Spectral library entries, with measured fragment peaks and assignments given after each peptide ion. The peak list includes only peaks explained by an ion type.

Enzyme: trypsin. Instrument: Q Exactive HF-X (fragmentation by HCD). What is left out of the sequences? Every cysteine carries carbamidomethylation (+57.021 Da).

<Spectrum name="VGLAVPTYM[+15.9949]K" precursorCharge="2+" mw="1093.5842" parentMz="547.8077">
<productMz>129.104 147.115 157.099 242.154 270.185 294.152 313.228 328.163 341.223 412.297 440.291 457.217 509.216 558.266 591.323 637.313 655.321 690.391 754.391 761.429 825.431 931.538 995.535</productMz>
<ab>7 6 11 24 34 11 22 5 42 10 4 10 7 5 48 8 100 10 19 10 17 6 10</ab>
<label>"a2" "y1" "b2" "int(GLA)" "b3" "y2" "a4" "y5 2+" "b4" "a5" "b5" "y3" "int(PTYM[+15.9949])" "y4" "y5-CH4SO" "y5-H2O" "y5" "y6-CH4SO" "y6" "y7-CH4SO" "y7" "y9-CH4SO" "y9"</label>
</Spectrum>
Certainty: 0.99

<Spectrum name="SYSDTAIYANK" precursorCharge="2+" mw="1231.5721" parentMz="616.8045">
<productMz>129.104 130.088 136.078 147.115 203.069 223.111 244.133 251.106 261.159 288.123 332.198 338.142 375.156 495.263 608.353 679.386 780.437 895.470 964.489 982.498</productMz>
<ab>14 3 23 6 3 100 4 18 7 5 9 4 5 16 6 8 7 5 3 28</ab>
<label>"y1-H2O" "y1-NH3" "imm. Y" "y1" "int(SD)" "a2" "y2-NH3" "b2" "y2" "int(DTA)" "y3" "b3" "int(SDTA)" "y4" "y5" "y6" "y7" "y8" "y9-H2O" "y9"</label>
</Spectrum>
Certainty: 0.99